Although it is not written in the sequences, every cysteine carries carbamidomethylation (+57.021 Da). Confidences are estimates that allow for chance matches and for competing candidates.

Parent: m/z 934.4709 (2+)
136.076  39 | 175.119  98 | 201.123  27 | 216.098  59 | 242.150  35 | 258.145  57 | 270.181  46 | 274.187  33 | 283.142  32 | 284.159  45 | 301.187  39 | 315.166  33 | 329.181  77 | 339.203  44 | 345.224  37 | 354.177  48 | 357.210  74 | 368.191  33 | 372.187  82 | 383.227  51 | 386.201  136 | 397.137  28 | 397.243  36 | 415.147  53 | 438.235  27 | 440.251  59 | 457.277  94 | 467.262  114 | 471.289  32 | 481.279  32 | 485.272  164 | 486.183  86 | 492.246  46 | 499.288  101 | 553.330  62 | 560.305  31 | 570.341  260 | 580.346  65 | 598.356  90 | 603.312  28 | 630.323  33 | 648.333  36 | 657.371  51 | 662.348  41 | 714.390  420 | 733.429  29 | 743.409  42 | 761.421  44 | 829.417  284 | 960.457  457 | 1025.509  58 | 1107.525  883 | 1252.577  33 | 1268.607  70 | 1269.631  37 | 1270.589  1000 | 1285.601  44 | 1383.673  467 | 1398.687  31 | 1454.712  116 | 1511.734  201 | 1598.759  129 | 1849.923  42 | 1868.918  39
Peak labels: {"y1": 175.119, "y2": 274.187, "y3": 345.224, "y5": 570.341, "y6": 657.371, "y7": 714.390, "y8": 829.417, "y9": 960.457, "y10": 1107.525, "y11": 1270.589, "y12": 1383.673, "y13": 1454.712, "y14": 1511.734, "y15": 1598.759, "b3": 270.181, "b4": 357.210, "b6": 485.272, "b7": 598.356, "b8": 761.421, "y11-H2O": 1252.577, "b4-H2O": 339.203, "b6-H2O": 467.262, "b7-H2O": 580.346, "b8-H2O": 743.409, "a6": 457.277, "a8": 733.429, "internal LS": 201.123, "internal SGA": 216.098, "internal GAL": 242.150, "internal GLS": 258.145, "internal GLSG": 315.166, "internal LSGA": 329.181, "Imm-Y": 136.076}
Assignment: VGLSGALYFMDGSPQAVR - confident
Chemical formula: C83H130N22O25S | Theoretical neutral mass: 1866.9298 Da | Matched intensity: 79% | Precursor neutral mass: 1866.927 Da | Residues whose order the peaks leave open: V1-L3, P14-Q15

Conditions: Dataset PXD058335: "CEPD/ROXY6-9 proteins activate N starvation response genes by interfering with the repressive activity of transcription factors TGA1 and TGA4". The analysed material came from Arabidopsis thaliana. Conditions of this sample: strain: Col-0; material: root; treatment: biotin 150 µM, 1 h; extract: streptavidin pull-down of biotinylated proteins. Cleaved with trypsin. Instrument used: Q Exactive HF. Fragment m/z values are singly charged equivalents where a charge could be assigned, and as recorded otherwise.